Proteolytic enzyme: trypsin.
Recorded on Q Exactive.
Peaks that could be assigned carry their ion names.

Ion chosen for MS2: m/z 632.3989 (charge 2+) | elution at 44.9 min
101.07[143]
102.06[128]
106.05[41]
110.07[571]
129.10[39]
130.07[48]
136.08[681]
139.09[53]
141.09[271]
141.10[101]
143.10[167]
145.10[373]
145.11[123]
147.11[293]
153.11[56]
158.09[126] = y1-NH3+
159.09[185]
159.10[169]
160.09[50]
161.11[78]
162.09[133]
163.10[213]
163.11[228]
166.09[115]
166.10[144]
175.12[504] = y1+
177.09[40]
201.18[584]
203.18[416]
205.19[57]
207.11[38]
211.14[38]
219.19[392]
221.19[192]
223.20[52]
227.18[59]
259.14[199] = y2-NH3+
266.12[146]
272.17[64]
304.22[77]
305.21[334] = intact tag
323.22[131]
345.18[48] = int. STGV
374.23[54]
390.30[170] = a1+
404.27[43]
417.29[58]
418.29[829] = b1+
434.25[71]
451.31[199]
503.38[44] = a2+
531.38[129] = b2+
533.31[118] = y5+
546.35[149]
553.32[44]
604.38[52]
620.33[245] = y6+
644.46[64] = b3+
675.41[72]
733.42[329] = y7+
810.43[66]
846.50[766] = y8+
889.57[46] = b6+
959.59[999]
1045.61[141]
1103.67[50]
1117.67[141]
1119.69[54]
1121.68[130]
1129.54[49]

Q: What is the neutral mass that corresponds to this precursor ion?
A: 1262.783 Da [(m/z − 1.00728) × 2].

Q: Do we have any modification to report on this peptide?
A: Yes - an iTRAQ 8-plex tag on the N-terminus.

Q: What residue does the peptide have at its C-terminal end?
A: Arginine, i.e. R.

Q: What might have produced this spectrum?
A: [iTRAQ8plex]-LLLSTGVTR (99%)

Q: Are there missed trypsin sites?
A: It has none.

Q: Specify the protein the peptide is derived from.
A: Rab GDP dissociation inhibitor (Gdi1, A0A0V1EPL0), residues 103 to 111.

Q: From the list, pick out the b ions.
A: b1, b2, b3 and b6.